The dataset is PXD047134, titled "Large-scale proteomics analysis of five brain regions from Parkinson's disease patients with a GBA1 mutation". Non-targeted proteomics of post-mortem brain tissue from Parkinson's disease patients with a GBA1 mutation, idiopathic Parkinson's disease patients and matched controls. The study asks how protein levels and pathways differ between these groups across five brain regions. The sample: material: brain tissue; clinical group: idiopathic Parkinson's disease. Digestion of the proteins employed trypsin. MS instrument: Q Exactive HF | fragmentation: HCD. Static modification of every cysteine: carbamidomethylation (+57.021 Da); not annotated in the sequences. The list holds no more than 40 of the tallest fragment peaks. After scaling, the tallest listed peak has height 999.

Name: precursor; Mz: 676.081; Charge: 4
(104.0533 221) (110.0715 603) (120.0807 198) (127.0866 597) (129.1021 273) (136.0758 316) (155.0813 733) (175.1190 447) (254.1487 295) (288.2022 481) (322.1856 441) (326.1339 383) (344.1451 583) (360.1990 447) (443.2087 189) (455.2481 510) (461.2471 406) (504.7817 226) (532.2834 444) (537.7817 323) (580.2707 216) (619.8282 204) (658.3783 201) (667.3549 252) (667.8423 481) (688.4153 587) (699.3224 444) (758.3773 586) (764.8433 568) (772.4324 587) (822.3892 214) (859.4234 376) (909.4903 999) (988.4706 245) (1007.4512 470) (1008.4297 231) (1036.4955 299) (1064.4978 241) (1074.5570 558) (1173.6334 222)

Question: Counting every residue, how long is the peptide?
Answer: The peptide has 27 residues.

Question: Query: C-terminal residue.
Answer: Arginine, R.

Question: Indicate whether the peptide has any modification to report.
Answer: No, none to report.

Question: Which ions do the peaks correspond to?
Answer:
- 175.1190: y1 +R
- 360.1990: y4 +GAG
- 461.2471: y5 +T
- 532.2834: y6 +A
- 758.3773: y8 +PE
- 859.4234: y9 +T
- 988.4706: y10 +E
- 699.3224: y14 2+
- 764.8433: y15 2+ +M
- 1007.4512: y20 2+
- 155.0813: b2 +GP
- 254.1487: b3 +V
- 688.4153: b7
- 1074.5570: b11
- 537.7817: b11 2+
- 1173.6334: b12 +V
- 127.0866: a2
- 322.1856: int(LAH)
- 104.0533: Imm-M
- 110.0715: Imm-H

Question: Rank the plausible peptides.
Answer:
- GPVLAHLPSSDVMASNHETPEATGAGR	99%